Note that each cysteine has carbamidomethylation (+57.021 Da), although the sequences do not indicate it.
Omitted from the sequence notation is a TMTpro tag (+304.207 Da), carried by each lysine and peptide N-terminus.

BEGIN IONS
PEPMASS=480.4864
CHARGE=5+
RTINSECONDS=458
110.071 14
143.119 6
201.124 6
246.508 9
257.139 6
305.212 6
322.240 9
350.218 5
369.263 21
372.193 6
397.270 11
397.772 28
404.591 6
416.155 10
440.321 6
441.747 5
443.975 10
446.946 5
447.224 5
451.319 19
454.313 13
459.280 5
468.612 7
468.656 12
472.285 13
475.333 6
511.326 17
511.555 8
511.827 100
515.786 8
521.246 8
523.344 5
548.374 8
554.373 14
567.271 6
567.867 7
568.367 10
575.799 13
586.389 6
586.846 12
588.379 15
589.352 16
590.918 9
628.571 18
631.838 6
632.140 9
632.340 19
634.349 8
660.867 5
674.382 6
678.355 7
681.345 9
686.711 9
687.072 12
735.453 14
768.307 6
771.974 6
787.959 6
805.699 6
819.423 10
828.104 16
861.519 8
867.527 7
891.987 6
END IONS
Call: KGIDILDYHFHK
Assignment confidence: 99%
Modifications: only the fixed ones; Calculated mass: 2397.3990 Da; Explained intensity: 40%; Backbone bonds with an ion: 9 of 11
Assignments:
mz,ion
110.071,imm H
305.212,whole tag
369.263,b1^2+
397.772,b2^2+
416.155,internal DYH
451.319,y1
454.313,b3^2+
511.827,b4^2+
568.367,b5^2+
575.799,y6^2+
588.379,y2
632.340,y7^2+
735.453,y3

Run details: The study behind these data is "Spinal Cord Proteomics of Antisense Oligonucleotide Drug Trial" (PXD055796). Source organism: Homo sapiens. Conditions of this sample: run type: fraction series; material: spinal cord tissue; extract: high-pH reversed-phase peptide fraction; fraction: 28. The proteins underwent trypsin digestion. The measurements used Orbitrap Astral as the mass spectrometer and HCD for fragmentation.